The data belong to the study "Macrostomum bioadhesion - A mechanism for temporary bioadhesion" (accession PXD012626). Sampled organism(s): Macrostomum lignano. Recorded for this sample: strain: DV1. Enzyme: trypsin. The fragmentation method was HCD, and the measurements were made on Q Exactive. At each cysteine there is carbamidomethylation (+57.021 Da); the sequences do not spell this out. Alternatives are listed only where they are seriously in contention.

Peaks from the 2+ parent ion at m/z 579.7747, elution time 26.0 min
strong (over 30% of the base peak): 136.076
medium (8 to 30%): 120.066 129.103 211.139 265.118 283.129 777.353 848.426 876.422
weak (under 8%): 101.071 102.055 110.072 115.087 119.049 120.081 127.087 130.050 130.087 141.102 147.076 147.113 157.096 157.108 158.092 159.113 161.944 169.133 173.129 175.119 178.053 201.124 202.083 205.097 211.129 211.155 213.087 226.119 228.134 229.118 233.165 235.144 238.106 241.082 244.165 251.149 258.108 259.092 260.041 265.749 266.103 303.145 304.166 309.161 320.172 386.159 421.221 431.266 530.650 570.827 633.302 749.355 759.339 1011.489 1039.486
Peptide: YRTPDGSVYT (confidence 99%)
Modified residues: none
Molecular formula: C51H75N13O18
Monoisotopic mass: 1157.5353 Da
Precursor mass error: -0.4 ppm
Matched intensity: 62%
Protein: Uncharacterized protein (BOX15_Mlig007915g1, A0A267H0X7)
Location: 220-229
Measured neutral mass: 1157.535 Da
Interpreted peaks: 136.08 = imm(Y), 848.43 = a8, 283.13 = y2, 876.42 = b8, 777.35 = b7, 265.12 = y2-H2O, 120.07 = y1, 759.34 = b7-H2O, 633.30 = b5, 102.06 = y1-H2O, 749.36 = a7, 303.15 = b2-NH3, 1011.49 = a9, 213.09 = internal PD, 320.17 = b2, 1039.49 = b9, 421.22 = b3